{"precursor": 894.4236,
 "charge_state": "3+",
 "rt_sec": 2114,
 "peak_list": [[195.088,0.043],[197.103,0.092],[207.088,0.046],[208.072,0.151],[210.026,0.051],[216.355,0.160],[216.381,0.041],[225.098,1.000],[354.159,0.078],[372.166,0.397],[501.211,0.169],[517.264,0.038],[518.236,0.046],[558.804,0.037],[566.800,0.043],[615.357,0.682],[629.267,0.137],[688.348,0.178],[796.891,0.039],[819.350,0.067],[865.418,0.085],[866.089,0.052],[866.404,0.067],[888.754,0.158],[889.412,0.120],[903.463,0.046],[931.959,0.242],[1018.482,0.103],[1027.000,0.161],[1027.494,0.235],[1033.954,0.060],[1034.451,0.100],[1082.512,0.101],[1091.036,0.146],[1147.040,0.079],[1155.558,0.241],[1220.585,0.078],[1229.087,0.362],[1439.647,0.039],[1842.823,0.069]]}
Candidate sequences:
#1 SHFEQW(kyn)GTLTDC(cam)VVMRDPNTKR (tentative)
Observed mass: 2680.249 Da
Labelled peaks: b2 (225.098) | y5 (615.357) | b3 (372.166) | y20(2+) (1229.087) | y16(2+) (931.959) | y19(2+) (1155.558) | y17(2+)+i (1027.494) | y11(2+) (688.348) | b4 (501.211) | y17(2+) (1027.000) | p-NH3(3+) (888.754) | y18(2+) (1091.036) | b5 (629.267) | y17-NH3(2+) (1018.482) | y18-NH3(2+) (1082.512) | b17(2+)+i (1034.451) | a2 (197.103) | y21(3+) (865.418) | y19-NH3(2+) (1147.040) | b3-H2O (354.159) | y20-NH3(2+) (1220.585) | b6 (819.350) | b17(2+) (1033.954) | b2-H2O (207.088) | y15(2+) (903.463) | y9(2+) (558.804)

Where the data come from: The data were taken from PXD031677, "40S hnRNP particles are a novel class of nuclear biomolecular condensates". Sample origin: Homo sapiens. The protein sample was treated with trypsin for digestion.